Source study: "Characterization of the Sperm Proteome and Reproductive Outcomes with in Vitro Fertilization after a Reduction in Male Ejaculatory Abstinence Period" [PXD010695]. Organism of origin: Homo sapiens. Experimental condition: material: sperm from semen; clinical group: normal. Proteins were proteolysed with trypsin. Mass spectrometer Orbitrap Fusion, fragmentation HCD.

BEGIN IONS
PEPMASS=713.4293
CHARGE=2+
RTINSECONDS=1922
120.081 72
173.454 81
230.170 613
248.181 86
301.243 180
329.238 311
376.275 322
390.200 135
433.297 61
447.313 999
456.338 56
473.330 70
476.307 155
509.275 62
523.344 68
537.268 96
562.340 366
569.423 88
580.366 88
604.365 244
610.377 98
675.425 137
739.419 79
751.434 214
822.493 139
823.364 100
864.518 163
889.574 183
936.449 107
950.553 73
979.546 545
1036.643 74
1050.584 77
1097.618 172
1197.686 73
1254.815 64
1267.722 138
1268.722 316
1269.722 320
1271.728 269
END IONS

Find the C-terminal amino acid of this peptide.
Lysine, i.e. K.

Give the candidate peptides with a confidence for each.
[+229.1629]-VFQFLN[+0.9840]AK[+229.1629]
Chance of being right: 99%

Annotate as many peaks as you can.
120.081 -> imm(F); 230.170 -> whole tag; 301.243 -> a1; 329.238 -> b1; 376.275 -> y1; 447.313 -> y2; 476.307 -> b2; 562.340 -> y3; 604.365 -> b3; 675.425 -> y4; 751.434 -> b4; 822.493 -> y5; 864.518 -> b5; 950.553 -> y6; 979.546 -> b6; 1050.584 -> b7; 1097.618 -> y7

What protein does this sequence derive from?
Large ribosomal subunit protein eL24 (RPL24, P83731), residues 28 to 35.

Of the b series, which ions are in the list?
b1, b2, b3, b4, b5, b6 and b7.

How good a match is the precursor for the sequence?
Taking 713.4289 as the calculated m/z, the error equals +0.5 ppm.

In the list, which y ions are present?
y1, y2, y3, y4, y5, y6 and y7.